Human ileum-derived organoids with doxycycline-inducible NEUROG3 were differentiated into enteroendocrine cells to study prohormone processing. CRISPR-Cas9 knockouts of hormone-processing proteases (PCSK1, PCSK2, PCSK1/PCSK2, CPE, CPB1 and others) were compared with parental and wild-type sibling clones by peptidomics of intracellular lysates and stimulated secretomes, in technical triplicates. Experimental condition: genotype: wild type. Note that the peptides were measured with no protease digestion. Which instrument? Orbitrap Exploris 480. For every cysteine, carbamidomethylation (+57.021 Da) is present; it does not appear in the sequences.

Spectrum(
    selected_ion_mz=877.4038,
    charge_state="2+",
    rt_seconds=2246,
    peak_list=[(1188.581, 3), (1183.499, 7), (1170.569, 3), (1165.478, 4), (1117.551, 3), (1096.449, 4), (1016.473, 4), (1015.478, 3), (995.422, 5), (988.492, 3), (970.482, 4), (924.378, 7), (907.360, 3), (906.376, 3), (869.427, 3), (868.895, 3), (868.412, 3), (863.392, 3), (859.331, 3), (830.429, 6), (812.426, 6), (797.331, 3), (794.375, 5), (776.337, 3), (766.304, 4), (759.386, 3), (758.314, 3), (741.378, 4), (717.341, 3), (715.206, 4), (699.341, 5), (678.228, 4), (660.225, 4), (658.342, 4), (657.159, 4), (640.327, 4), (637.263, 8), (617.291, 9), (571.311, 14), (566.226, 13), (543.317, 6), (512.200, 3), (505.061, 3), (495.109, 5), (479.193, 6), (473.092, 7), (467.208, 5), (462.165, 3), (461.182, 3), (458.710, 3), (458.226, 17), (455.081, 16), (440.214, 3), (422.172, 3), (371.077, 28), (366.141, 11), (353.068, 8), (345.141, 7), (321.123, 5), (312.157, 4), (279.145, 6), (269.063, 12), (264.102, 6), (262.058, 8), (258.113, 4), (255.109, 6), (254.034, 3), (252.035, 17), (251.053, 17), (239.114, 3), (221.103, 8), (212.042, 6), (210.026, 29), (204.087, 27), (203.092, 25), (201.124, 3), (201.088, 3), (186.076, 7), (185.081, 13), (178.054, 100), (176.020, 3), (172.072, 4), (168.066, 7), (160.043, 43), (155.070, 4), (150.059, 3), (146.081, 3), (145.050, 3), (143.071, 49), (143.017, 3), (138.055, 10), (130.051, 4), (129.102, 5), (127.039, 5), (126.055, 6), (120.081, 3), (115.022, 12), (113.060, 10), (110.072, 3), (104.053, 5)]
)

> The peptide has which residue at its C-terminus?
M, methionine.

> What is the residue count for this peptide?
The peptide is 18 residues long.

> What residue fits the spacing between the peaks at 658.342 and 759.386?
Gap 101.044: threonine (T), residue mass 101.048.

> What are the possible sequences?
LSEQISTAGTEASGTGNM [confident, 99%]

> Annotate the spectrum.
{"458.23": "b4", "571.31": "b5", "566.23": "y6", "637.26": "y7", "345.14": "SEQ internal", "924.38": "y10", "1183.50": "y13", "830.43": "b8", "264.10": "y2", "479.19": "y5", "543.32": "a5", "812.43": "b8-H2O", "104.05": "imm M", "321.12": "y3", "995.42": "y11", "658.34": "b6", "766.30": "y8", "312.16": "b3-H2O", "640.33": "b6-H2O", "1165.48": "y13-H2O", "741.38": "b7-H2O", "970.48": "b10-H2O", "868.90": "p-NH3++", "150.06": "y1", "422.17": "y4", "1188.58": "b12", "988.49": "b10", "201.12": "b2", "1117.55": "b11", "462.17": "y5-NH3", "1170.57": "b12-H2O", "759.39": "b7", "440.21": "b4-H2O", "461.18": "y5-H2O"}

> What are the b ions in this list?
b2, b4, b5, b6, b7, b8, b10, b11 and b12.

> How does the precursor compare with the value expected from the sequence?
m/z calculated: 877.3991. Resulting error: +5.4 ppm.